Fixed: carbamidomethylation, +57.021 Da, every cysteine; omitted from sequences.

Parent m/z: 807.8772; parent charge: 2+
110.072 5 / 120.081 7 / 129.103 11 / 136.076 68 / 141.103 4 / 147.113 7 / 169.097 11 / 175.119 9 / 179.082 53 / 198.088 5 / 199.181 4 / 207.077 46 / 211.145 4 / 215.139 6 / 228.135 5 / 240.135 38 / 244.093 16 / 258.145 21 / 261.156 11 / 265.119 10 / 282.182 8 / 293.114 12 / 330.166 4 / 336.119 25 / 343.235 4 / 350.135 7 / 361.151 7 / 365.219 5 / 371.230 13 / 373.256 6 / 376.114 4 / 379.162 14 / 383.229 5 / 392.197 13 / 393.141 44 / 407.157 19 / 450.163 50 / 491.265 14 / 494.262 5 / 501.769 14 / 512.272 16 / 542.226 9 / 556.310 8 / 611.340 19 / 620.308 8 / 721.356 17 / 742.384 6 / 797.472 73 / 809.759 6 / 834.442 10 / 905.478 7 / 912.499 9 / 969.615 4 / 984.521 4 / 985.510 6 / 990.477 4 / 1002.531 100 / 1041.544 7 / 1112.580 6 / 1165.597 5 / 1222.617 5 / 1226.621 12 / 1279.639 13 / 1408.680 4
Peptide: [Carbamyl]-YEGGYPALTEVMNK - 99%
PTMs: carbamylation on the N-terminus
Molecular formula: C71H107N17O24S
Calculated mass: 1613.7396 Da
Intensity explained: 66%
Bond coverage: 13 of 13
Protein's organism: Homo sapiens
Precursor neutral mass: 1613.740 Da
Order not fixed by the main ion series: none
Marked peaks: {"y1": 147.11, "y2": 261.16, "y3": 392.20, "y4": 491.27, "y5": 620.31, "y6": 721.36, "y7": 834.44, "y8": 905.48, "y9": 1002.53, "y9 2+": 501.77, "y10": 1165.60, "y11": 1222.62, "y12": 1279.64, "y13": 1408.68, "b1": 207.08, "b2": 336.12, "b3": 393.14, "b4": 450.16, "y1-H2O": 129.10, "y9-H2O": 984.52, "y9-NH3": 985.51, "a1": 179.08, "int. PA-CO": 141.10, "int. PA": 169.10, "int. LT": 215.14, "int. EGG": 244.09, "int. PAL": 282.18, "int. TEV": 330.17, "int. PALT": 383.23, "int. EGGY": 407.16, "int. PALTE": 512.27, "int. PALTEV": 611.34, "immonium Y": 136.08}

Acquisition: The sample is from Homo sapiens. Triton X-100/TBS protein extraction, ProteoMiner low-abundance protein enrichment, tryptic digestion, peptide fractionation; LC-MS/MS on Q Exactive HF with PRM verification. The sample: material: bladder tissue; method: LC-MS/MS, Q Exactive HF. Enzymatic digestion was performed using trypsin. The experiment used HCD for fragmentation.